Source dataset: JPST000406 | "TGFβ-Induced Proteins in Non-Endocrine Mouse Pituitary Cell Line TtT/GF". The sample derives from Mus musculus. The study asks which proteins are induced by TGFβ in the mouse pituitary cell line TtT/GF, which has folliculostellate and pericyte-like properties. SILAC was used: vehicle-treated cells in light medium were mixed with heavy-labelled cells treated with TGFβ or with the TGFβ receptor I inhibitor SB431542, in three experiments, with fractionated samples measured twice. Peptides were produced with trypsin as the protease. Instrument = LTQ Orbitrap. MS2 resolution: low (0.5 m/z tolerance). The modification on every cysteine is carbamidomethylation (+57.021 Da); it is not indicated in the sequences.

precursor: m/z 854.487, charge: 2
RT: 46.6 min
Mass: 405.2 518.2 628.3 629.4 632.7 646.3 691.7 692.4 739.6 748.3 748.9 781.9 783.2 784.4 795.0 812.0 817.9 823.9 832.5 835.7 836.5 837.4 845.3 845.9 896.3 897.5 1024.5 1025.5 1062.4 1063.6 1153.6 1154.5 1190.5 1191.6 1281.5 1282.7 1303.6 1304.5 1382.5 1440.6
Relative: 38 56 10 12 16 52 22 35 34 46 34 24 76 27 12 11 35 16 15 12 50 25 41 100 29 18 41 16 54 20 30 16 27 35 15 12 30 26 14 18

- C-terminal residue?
  The residue is arginine (R).

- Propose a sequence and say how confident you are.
  * LVLTQEQLHQLHSR[Label:13C(6)] - firm

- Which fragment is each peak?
  783.2 [y(6)] | 518.2 [y(4)] | 1062.4 [b(9)] | 646.3 [y(5)] | 748.3 [y(12)^2] | 845.3 [prec-H2O^2] | 1024.5 [y(8)] | 405.2 [y(3)] | 1303.6 [b(11)] | 1153.6 [y(9)] | 896.3 [y(7)] | 784.4 [y(6)+i] | 1190.5 [b(10)] | 1304.5 [b(11)+i] | 691.7 [y(11)^2] | 1440.6 [b(12)] | 897.5 [y(7)+i] | 1025.5 [y(8)+i] | 1154.5 [y(9)+i] | 1281.5 [y(10)] | 1382.5 [y(11)] | 1282.7 [y(10)+i] | 629.4 [y(5)-NH3] | 628.3 [y(5)-H2O]